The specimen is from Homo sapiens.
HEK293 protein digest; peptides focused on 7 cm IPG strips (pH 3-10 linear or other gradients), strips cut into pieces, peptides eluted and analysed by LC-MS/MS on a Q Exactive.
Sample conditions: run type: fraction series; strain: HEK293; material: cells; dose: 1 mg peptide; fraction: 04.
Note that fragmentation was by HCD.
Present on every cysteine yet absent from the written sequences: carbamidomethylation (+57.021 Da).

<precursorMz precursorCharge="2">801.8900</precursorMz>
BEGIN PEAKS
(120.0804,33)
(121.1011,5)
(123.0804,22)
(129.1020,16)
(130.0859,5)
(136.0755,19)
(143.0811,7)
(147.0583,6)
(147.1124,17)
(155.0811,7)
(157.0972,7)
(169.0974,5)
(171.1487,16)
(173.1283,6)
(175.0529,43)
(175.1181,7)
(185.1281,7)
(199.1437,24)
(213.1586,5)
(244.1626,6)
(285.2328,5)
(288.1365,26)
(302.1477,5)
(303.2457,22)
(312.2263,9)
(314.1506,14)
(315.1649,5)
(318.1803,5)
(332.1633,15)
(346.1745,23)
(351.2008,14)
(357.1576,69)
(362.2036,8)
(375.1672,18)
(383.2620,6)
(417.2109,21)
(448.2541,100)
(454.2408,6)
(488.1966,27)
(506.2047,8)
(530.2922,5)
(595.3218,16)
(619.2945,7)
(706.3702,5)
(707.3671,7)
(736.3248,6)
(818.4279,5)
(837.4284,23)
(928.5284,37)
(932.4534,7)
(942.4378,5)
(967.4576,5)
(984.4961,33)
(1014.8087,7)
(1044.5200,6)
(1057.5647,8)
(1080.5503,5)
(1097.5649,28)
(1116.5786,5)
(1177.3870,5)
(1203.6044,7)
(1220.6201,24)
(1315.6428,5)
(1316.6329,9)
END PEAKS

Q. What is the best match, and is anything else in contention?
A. (+43.01)-MLSMLFNQFPGFK
Confidence in the match: 99%
Next best: none found

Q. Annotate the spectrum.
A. {"y1": 147.11, "y3": 351.20, "y4": 448.25, "y5": 595.32, "y7": 837.43, "y8": 984.50, "y9": 1097.56, "y11": 1315.64, "b1": 175.05, "b2": 288.14, "b3": 375.17, "b4": 506.20, "b5": 619.29, "y1-H2O": 129.10, "y1-NH3": 130.09, "y8-NH3": 967.46, "y9-NH3": 1080.55, "b3-H2O": 357.16, "b4-H2O": 488.20, "a1": 147.06, "internal PG": 155.08, "internal FPG": 302.15, "internal LSM-H2O": 314.15, "internal LSM": 332.16, "immonium F": 120.08}